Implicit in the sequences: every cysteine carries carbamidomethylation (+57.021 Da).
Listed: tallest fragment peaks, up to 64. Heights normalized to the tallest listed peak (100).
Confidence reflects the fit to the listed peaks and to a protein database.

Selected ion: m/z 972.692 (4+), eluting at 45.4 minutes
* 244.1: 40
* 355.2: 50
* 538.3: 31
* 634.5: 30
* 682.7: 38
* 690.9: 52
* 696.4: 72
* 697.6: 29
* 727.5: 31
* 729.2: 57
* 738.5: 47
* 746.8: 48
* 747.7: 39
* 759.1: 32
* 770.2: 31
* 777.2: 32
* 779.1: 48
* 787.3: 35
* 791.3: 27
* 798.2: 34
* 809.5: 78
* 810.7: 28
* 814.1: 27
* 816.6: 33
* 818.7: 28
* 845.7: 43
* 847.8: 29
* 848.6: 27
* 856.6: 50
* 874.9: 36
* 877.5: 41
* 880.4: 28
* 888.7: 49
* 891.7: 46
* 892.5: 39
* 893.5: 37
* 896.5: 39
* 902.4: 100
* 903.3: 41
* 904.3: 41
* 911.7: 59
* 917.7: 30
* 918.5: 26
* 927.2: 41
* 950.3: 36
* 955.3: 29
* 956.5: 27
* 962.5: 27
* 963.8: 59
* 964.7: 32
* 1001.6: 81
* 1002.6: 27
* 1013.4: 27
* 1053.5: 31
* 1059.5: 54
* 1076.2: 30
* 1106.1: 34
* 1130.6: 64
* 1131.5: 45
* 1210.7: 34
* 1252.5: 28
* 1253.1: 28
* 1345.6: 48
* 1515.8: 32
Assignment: APNLSNVISQGETSSAATAAAVQDDDDEEVDEEGVEPK
Match probability: 60%
Annotated peaks:
- 244.1: y2
- 696.4: b7
- 787.3: y7
- 809.5: b8
- 896.5: b9
- 902.4: y8
- 903.3: y8 isotope
- 927.2: b20-H2O++
- 962.5: b21-H2O++
- 1001.6: y9
- 1002.6: y9 isotope
- 1076.2: b23-H2O++
- 1130.6: y10
- 1131.5: y10 isotope
- 1210.7: b12

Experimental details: Origin (species): Arabidopsis thaliana. Sample conditions: treatment: CLE45 peptide; material: roots; dose: 20 nM; time: 3 h treatment; extract: anti-GFP immunoprecipitate, gel lane 15-250 kDa. Digestion: trypsin. Spectrometer: Orbitrap Fusion. MS2 resolution: low (0.5 m/z tolerance).